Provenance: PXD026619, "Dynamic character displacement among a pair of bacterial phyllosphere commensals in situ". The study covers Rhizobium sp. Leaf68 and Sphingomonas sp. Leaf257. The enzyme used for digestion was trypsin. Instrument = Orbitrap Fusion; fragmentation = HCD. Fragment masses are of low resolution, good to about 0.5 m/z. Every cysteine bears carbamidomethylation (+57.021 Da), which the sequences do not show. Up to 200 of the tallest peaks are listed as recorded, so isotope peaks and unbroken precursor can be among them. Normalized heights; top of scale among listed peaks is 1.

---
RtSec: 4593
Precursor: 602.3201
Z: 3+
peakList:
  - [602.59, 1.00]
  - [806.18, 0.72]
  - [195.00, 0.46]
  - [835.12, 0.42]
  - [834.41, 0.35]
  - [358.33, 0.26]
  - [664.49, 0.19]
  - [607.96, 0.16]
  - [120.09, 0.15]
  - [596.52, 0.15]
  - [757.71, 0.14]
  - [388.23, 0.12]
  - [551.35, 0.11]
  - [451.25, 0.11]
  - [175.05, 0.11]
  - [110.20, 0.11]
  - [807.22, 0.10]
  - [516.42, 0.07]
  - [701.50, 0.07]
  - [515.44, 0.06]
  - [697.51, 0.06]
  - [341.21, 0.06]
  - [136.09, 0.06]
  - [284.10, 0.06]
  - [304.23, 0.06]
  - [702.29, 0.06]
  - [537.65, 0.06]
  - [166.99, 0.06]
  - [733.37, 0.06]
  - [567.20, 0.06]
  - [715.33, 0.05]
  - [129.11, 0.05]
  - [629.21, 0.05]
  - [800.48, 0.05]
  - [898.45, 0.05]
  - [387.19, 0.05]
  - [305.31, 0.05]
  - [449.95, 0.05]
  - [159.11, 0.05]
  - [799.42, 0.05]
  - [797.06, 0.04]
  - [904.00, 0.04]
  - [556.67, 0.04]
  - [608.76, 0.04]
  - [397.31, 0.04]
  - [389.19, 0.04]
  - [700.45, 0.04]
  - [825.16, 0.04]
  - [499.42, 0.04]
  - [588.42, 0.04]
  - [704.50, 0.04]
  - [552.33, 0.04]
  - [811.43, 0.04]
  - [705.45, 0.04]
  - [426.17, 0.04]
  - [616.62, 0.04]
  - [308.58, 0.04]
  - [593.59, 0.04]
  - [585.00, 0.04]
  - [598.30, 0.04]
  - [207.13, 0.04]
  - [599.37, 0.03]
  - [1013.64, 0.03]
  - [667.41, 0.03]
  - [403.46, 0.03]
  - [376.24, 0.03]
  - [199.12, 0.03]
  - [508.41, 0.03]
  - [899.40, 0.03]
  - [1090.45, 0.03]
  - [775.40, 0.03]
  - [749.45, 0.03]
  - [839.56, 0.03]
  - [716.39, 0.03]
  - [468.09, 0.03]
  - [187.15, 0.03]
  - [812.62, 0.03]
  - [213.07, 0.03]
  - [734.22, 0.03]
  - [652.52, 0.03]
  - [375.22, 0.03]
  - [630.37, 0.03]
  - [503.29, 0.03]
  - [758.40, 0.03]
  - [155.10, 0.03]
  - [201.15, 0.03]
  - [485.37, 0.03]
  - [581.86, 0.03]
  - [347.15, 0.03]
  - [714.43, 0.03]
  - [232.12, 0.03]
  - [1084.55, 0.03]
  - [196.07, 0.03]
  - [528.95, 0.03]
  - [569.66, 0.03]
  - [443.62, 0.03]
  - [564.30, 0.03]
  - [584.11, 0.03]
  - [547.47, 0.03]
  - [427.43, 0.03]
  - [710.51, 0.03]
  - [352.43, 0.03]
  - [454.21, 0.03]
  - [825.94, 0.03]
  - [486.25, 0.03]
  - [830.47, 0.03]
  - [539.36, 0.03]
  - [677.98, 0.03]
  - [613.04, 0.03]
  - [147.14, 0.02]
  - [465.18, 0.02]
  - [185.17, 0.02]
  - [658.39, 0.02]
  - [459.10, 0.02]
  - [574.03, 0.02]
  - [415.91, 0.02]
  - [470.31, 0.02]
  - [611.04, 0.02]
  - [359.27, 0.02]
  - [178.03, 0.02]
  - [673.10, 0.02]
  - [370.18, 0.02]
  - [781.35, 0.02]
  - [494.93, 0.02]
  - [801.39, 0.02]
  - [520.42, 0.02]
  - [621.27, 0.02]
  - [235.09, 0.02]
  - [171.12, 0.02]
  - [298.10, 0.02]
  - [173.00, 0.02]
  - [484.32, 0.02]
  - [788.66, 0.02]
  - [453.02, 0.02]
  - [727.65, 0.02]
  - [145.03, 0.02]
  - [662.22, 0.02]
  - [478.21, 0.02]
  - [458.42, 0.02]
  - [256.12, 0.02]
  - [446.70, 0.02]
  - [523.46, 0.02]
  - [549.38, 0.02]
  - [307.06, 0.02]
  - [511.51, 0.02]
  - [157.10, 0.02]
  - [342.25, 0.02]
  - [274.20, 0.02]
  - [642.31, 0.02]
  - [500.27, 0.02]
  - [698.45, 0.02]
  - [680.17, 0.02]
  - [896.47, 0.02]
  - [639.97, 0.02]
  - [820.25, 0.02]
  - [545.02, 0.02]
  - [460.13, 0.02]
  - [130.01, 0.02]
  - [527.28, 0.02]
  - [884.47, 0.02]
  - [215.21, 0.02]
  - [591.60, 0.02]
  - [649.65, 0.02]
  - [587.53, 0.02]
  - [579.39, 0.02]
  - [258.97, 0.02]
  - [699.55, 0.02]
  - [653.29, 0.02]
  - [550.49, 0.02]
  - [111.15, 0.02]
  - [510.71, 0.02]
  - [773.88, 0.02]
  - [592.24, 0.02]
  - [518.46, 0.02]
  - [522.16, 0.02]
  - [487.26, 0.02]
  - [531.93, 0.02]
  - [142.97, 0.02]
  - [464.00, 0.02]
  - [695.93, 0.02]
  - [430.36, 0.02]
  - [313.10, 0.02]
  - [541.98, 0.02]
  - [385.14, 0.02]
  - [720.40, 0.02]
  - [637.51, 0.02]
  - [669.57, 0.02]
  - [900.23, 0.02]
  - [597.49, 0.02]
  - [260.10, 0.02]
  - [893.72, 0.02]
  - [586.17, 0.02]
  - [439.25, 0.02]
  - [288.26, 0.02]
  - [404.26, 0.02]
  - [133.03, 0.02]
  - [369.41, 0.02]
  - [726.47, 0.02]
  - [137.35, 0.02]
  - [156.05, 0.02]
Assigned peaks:
mz,ion
175.05,y1
195.00,b2
358.33,y6^2+
388.23,y3
389.19,y3 isotope
451.25,y8^2+
478.21,b4
537.65,y14^3+
551.35,y10^2+
596.52,p-H2O^3+
607.96,y11^2+
664.49,y12^2+
715.33,y6
716.39,y6 isotope
757.71,y13^2+
775.40,b7
806.18,y14^2+
834.41,y15^2+
1090.45,b10
Peptide: HGPWLLAEADVIDGRR
How sure: confident
Also possible: none
Modifications: none
Calculated monoisotopic mass: 1803.9380 Da
Precursor error: +0.3 ppm
Share of listed intensity explained: 31%
Cleavages seen: 11 of 15
Specificity: one end was not made by the enzyme
Residues whose order the peaks leave open: A9-D10, V11-D13, G14-R15